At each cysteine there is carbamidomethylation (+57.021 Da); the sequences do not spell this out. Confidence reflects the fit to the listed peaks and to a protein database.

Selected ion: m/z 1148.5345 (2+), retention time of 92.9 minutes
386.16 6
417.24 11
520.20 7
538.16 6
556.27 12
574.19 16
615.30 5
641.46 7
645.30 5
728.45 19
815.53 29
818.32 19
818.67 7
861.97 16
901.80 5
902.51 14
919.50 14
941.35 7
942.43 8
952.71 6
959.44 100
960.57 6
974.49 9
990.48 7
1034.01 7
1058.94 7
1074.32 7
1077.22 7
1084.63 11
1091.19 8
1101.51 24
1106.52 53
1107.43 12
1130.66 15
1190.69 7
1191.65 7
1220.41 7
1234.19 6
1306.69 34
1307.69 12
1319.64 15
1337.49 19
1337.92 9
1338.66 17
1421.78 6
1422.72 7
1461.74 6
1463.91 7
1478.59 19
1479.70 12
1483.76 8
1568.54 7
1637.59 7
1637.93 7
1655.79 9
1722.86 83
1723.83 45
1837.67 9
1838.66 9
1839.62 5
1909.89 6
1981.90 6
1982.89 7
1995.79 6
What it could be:
#1 GATASADPFGDSLFGSSSP(+15.99)AAAAPK [70%]
What each peak is:
ion	m/z
y4	386.16
y7	641.46
y8	728.45
y9	815.53
y10	902.51
y11	959.44
y12	1106.52
y14	1306.69
y15	1421.78
y16	1478.59
y18	1722.86
y18^2	861.97
y19	1837.67
y19^2	919.50
y21	1995.79
y22^2	1034.01
y23^2	1084.63
b7	574.19
b9	818.32
b11	990.48
b12	1077.22
b13	1190.69
b14	1337.49
b17	1568.54
b18	1655.79
b22	1981.90
y11-18	941.35
y11-17	942.43
y16-17	1461.74
b7-18	556.27
b14-18	1319.64
b18-18	1637.59
y11 iso1	960.57
y12 iso1	1107.43
b13 iso1	1191.65
y14 iso1	1307.69
y16 iso1	1479.70
y18 iso1	1723.83
y19 iso1	1838.66
b22 iso1	1982.89

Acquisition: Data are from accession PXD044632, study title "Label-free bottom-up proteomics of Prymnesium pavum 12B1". Sample origin: Prymnesium parvum. Sample details: strain: 12B1; material: lyophilized cell pellet; extract: tryptic peptides (urea/SDS lysate). Enzyme used for proteolysis: trypsin. Instrument: Orbitrap Fusion (fragmentation by CID). Fragment tolerance: 0.5 m/z.